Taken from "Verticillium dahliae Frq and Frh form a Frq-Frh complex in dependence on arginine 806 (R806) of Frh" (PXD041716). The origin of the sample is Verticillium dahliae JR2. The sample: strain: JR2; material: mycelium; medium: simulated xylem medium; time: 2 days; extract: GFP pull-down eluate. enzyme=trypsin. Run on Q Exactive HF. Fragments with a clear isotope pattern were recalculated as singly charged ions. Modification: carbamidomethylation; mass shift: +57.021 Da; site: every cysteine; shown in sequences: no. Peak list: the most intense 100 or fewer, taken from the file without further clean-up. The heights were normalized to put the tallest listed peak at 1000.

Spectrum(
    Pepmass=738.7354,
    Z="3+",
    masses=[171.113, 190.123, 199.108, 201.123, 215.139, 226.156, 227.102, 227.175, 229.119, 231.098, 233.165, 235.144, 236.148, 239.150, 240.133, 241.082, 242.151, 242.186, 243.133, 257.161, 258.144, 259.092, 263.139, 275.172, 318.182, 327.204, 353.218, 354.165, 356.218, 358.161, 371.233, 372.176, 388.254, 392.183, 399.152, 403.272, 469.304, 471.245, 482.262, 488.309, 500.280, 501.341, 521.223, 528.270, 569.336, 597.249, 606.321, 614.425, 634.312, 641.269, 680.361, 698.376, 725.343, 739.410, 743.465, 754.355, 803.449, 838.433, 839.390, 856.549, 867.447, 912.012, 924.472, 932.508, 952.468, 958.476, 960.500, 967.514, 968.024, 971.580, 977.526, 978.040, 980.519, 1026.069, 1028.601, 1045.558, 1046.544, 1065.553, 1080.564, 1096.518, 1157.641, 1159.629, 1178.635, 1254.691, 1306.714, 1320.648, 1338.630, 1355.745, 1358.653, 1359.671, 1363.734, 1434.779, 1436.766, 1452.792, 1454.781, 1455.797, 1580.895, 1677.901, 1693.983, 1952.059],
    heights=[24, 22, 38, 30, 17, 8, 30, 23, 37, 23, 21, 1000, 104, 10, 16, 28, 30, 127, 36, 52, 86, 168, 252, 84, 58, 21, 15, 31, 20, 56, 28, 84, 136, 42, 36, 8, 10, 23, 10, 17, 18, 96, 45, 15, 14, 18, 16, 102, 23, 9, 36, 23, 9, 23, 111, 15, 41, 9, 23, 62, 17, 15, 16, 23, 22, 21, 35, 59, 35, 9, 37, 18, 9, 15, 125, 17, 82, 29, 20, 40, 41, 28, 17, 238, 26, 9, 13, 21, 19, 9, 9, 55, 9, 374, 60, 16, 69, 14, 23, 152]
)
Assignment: YVEELKPTPEGDLEILLQK
Certainty: 0.99
Other contenders: -
Molecular formula: C101H164N22O33; Precursor mass error: +0.6 ppm; Explained intensity: 80%; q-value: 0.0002; Species: Bos taurus; Precursor neutral mass: 2213.184 Da; Cleavage: one end was not made by the enzyme
Assigned peaks:
171.113: PT-CO internal
199.108: PT internal
201.123: VE-CO internal
215.139: EL-CO internal
226.156: KP internal
227.102: PE internal
227.175: IL internal
229.119: VE internal
231.098: EE-CO internal
235.144: a2
236.148: a2 M+1
241.082: EE-H2O internal
242.151: LQ internal
242.186: LK internal
243.133: EL internal
257.161: y2-H2O
258.144: y2-NH3
259.092: EE internal
263.139: b2
275.172: y2
327.204: KPT internal
354.165: EEL-H2O internal
356.218: LEI internal
358.161: VEE internal
371.233: y3-NH3
372.176: EEL internal
388.254: y3
392.183: b3
399.152: PEGD internal
469.304: LEIL internal
471.245: VEEL internal
501.341: y4
521.223: b4
597.249: PTPEGD internal
614.425: y5
634.312: b5
743.465: y6
856.549: y7
912.012: y16++
932.508: a8
960.500: b8
971.580: y8
1026.069: y18++
1028.601: y9
1157.641: y10
1254.691: y11
1355.745: y12
1358.653: b12
1434.779: y13-H2O
1452.792: y13
1580.895: y14
1693.983: y15
1952.059: y17